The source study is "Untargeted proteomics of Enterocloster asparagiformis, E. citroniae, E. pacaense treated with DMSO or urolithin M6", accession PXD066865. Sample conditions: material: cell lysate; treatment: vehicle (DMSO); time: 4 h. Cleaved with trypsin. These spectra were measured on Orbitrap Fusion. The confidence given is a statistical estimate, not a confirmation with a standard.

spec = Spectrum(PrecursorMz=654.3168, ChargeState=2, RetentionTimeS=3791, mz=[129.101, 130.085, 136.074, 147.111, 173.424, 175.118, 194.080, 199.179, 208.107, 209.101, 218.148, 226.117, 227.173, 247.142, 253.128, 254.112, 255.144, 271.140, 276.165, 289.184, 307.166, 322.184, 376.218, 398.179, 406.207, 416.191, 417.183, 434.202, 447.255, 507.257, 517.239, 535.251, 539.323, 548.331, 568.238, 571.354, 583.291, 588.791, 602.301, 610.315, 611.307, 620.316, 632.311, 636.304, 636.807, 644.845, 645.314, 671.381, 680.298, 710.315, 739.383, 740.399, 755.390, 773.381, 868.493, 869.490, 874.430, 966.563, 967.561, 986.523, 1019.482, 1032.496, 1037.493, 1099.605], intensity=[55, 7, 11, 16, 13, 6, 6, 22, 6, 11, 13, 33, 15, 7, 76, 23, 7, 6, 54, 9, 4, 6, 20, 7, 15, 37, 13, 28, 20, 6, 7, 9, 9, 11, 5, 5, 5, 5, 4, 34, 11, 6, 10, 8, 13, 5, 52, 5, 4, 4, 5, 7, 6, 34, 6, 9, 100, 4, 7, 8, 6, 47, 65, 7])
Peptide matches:
1. [+27.9949]-NKYTYYASAAK | 90%
Mods: formylation on the N-terminus
Theoretical neutral mass: 1306.6194 Da
Error: -0.2 ppm
Intensity explained: 61%
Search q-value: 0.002
Precursor neutral mass: 1306.619 Da
Order not shown by the fragments: none
Fragment assignments:
y1-H2O: 129.101
y1-NH3: 130.085
imm(Y): 136.074
y1: 147.111
y2: 218.148
b2-H2O: 253.128
b2-NH3: 254.112
b2: 271.140
y3: 289.184
y4: 376.218
a3: 406.207
b3-H2O: 416.191
b3: 434.202
y5: 447.255
a4: 507.257
b4-H2O: 517.239
b4: 535.251
y10++: 583.291
y6: 610.315
parent-H2O++: 645.314
b5-H2O: 680.298
y7: 773.381
y8: 874.430
y9-H2O: 1019.482
y9: 1037.493